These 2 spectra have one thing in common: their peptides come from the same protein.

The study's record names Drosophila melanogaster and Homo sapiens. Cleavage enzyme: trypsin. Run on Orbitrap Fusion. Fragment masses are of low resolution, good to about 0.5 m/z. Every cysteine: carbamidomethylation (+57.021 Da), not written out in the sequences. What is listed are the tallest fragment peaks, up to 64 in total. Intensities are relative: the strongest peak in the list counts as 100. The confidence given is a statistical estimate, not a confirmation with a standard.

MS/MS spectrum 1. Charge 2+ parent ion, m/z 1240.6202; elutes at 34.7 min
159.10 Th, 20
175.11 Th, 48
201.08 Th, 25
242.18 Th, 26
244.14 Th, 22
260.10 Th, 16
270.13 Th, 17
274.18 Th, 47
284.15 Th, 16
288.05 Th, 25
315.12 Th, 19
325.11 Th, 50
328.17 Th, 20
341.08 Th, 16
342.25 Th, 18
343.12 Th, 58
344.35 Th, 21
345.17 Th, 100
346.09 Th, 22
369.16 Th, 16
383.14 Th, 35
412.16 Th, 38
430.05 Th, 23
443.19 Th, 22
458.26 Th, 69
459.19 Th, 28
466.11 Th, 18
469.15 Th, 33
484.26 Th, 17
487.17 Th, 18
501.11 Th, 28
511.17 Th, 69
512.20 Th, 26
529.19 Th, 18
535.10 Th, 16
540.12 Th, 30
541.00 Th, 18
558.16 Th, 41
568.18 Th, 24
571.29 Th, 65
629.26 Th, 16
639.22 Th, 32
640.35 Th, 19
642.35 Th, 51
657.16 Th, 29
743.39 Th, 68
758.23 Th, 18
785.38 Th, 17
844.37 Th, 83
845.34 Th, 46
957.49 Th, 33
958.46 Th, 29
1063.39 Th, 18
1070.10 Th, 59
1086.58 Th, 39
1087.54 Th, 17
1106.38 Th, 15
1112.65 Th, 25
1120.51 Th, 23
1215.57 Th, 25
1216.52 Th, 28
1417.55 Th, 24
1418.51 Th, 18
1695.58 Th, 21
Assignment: AAVTWGAQDYSDEELTTALLAVR (prob. 99%)
Peak labels: 175.11 -> y1; 274.18 -> y2; 345.17 -> y3; 458.26 -> y4; 571.29 -> y5; 642.35 -> y6; 743.39 -> y7; 844.37 -> y8; 957.49 -> y9; 1086.58 -> y10; 1215.57 -> y11; 1417.55 -> y13; 1120.51 -> y20^2; 242.18 -> b3; 343.12 -> b4; 529.19 -> b5; 657.16 -> b7; 785.38 -> b8; 1063.39 -> b10; 328.17 -> y3-NH3; 325.11 -> b4-H2O; 511.17 -> b5-H2O; 568.18 -> b6-H2O; 639.22 -> b7-H2O; 315.12 -> a4; 629.26 -> a7; 159.10 -> imm. W; 459.19 -> y4 13C; 512.20 -> b5-H2O 13C; 845.34 -> y8 13C; 1087.54 -> y10 13C; 1418.51 -> y13 13C

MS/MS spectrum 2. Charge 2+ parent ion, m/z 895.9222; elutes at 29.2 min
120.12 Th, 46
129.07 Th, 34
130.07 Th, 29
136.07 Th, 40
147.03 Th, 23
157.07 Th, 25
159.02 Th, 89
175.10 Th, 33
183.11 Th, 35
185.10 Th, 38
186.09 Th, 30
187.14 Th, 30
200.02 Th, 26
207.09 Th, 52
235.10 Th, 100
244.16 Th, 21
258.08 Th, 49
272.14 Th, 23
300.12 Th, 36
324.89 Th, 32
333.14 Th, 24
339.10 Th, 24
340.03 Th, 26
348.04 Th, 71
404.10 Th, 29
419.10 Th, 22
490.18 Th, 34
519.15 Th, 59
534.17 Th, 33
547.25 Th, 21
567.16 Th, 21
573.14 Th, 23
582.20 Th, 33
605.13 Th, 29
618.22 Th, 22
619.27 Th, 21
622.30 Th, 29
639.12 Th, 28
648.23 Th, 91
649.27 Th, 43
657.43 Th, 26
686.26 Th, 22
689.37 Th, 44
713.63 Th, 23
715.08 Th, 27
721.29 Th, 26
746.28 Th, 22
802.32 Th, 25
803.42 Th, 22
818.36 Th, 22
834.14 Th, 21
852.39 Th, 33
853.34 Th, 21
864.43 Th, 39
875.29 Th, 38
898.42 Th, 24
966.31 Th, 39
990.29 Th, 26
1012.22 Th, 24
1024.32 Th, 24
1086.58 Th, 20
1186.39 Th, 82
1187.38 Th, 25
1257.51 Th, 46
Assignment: SFLWAGYNYAVDAEGK (prob. 99%)
Peak labels: 147.03 -> y1; 333.14 -> y3; 404.10 -> y4; 519.15 -> y5; 618.22 -> y6; 689.37 -> y7; 852.39 -> y8; 966.31 -> y9; 1186.39 -> y11; 1257.51 -> y12; 235.10 -> b2; 348.04 -> b3; 534.17 -> b4; 605.13 -> b5; 129.07 -> y1-H2O; 207.09 -> a2; 120.12 -> imm. F; 136.07 -> imm. Y; 159.02 -> imm. W; 853.34 -> y8 13C; 1187.38 -> y11 13C

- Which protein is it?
  E3 SUMO-protein ligase RanBP2 (Nup358, A0A0B4K7J2, Drosophila melanogaster).